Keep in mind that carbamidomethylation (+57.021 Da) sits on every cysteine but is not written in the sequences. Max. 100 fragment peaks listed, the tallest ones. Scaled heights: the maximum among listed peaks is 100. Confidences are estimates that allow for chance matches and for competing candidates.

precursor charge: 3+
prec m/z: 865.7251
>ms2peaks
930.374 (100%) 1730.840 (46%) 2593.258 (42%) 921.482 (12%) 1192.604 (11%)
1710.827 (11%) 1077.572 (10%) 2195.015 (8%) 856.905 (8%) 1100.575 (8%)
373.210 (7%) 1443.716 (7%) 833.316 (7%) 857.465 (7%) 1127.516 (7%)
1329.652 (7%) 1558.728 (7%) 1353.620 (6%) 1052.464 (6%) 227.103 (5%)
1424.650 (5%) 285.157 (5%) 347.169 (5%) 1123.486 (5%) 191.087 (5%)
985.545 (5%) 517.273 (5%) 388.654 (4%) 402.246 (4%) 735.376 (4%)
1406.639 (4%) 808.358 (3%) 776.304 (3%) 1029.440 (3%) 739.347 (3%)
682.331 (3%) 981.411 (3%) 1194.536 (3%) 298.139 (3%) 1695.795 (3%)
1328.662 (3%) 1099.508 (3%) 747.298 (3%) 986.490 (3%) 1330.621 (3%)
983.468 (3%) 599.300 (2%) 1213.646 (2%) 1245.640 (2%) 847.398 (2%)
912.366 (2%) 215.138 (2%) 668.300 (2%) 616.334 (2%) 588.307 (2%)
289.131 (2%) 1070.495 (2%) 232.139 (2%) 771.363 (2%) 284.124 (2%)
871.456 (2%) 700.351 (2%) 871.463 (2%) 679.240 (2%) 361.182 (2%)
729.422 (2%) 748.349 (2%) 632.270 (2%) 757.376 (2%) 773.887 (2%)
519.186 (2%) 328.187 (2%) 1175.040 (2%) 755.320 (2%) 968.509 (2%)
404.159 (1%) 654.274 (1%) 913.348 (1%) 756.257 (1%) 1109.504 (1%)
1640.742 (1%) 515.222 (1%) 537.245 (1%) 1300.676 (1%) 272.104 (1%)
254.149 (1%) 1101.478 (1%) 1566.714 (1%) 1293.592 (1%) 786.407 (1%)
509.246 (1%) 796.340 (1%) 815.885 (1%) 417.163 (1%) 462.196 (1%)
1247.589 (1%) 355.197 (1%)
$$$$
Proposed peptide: ITGTPETGPESGPEAAAVPGPGCDGDR
Est. probability: 99%
Lower-ranked matches: none
PTMs: only the fixed ones
Precursor error: -0.8 ppm
Share of listed intensity explained: 37%
Bond coverage: 17 of 26
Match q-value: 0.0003
Organism: Streptomyces rimosus
Labelled peaks:
m/z 215.138: b2+
m/z 254.149: b3-H2O+
m/z 284.124: GPE internal
m/z 298.139: PEA internal
m/z 347.169: y3+
m/z 355.197: b4-H2O+
m/z 373.210: b4+
m/z 388.654: y7++
m/z 417.163: y8++
m/z 462.196: y4+
m/z 515.222: y10++
m/z 599.300: b6+
m/z 679.240: y6+
m/z 682.331: b7-H2O+
m/z 700.351: b7+
m/z 757.376: b8+
m/z 776.304: y7+
m/z 833.316: y8+
m/z 912.366: y9-H2O+
m/z 913.348: y9-NH3+
m/z 930.374: y9+
m/z 983.468: b10+
m/z 1029.440: y10+
m/z 1070.495: b11+
m/z 1109.504: b12-H2O+
m/z 1127.516: b12+
m/z 1353.620: b14+
m/z 1406.639: b15-H2O+
m/z 1424.650: b15+
m/z 1566.714: b17+

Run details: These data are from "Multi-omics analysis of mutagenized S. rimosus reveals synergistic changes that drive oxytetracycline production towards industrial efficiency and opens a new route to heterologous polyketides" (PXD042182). The sample was taken from Streptomyces rimosus subsp. rimosus. Recorded for this sample: material: cells. Protease: trypsin. Instrument = Q Exactive HF. Multiply charged fragments may be listed at their singly charged m/z, since the data were charge-deconvoluted.